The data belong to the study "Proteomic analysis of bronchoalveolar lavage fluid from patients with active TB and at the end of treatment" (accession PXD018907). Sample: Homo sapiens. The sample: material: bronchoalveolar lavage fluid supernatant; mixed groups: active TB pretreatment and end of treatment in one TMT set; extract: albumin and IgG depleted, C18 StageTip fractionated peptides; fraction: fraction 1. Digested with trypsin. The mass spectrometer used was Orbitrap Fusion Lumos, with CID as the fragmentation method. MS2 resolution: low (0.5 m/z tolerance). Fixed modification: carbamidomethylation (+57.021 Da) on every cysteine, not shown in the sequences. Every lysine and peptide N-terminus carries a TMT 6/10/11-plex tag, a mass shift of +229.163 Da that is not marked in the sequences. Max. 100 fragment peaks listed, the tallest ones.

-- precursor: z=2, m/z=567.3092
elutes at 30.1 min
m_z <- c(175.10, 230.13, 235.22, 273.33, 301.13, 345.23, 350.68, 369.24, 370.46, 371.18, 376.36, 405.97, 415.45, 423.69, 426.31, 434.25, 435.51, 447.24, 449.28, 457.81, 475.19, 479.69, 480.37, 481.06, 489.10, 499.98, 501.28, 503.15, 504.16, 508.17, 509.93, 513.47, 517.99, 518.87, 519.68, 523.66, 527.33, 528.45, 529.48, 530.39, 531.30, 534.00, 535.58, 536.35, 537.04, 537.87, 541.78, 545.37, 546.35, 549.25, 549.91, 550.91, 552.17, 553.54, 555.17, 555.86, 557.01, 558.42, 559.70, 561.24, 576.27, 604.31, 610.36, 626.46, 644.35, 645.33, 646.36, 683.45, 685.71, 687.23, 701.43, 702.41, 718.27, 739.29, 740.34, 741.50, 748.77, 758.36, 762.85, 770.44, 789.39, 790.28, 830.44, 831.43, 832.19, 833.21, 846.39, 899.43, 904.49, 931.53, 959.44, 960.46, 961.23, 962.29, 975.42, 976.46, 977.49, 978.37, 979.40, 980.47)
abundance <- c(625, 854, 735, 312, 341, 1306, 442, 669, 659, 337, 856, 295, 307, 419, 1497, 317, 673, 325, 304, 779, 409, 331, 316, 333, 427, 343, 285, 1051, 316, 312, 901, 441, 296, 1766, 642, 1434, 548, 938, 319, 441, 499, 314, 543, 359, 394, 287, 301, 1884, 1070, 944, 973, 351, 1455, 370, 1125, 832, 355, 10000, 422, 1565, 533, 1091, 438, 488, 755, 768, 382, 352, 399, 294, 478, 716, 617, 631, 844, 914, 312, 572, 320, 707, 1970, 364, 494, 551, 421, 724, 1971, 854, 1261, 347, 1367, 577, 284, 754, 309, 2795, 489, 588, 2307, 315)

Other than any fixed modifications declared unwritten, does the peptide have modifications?
No, nothing to report.

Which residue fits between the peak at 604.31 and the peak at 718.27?
Observed difference: 113.96. Matching residue: asparagine (N). Residue mass: 114.04.

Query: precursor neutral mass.
M = (m/z − 1.00728) × 2 = 1132.604 Da.

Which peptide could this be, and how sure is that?
DSATNQIR (prob. 0.98)

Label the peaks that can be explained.
175.10 -> y(1), 702.41 -> y(6), 789.39 -> y(7), 345.23 -> b(1), 503.15 -> b(3), 604.31 -> b(4), 718.27 -> b(5), 846.39 -> b(6), 959.44 -> b(7), 475.19 -> a(3), 558.42 -> p-H2O(2+), 504.16 -> b(3) M+1, 790.28 -> y(7) M+1, 960.46 -> b(7) M+1

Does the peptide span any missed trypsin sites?
None.

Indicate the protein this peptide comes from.
Receptor-type tyrosine-protein phosphatase zeta (PTPRZ1, P23471), residues 448 to 455.